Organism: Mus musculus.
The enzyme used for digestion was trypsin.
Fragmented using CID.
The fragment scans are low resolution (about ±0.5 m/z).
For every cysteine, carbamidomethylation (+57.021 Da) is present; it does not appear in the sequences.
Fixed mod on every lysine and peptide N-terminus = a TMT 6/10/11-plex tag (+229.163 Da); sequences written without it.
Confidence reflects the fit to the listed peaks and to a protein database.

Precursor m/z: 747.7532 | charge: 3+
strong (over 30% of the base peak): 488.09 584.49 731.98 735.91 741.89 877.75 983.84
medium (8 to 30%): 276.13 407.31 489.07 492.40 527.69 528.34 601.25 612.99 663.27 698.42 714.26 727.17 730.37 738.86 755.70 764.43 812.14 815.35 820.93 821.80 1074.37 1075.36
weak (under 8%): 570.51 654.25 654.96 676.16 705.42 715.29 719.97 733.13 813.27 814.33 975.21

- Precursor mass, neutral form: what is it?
  (m/z − 1.00728) × 3 = 2240.238 Da.

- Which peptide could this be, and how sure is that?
  EGFLHLGALGTTTLLPDTR (99%)

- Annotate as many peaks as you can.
  877.75 b15^2+; 983.84 b17^2+; 584.49 b9^2+; 741.89 prec-18^3+; 488.09 y4; 820.93 b14^2+; 812.14 b14-18^2+; 714.26 y6; 527.69 b8^2+; 276.13 y2; 601.25 y5; 612.99 b10^2+; 1074.37 y10; 663.27 b11^2+; 764.43 b13^2+; 815.35 y7; 492.40 b7^2+; 407.31 b5^2+; 1075.36 y10 isotope; 489.07 y4 isotope; 715.29 y6 isotope; 676.16 b4; 654.25 b11-18^2+

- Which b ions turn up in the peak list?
  b4, b5, b7, b8, b9, b10, b11, b13, b14, b15 and b17.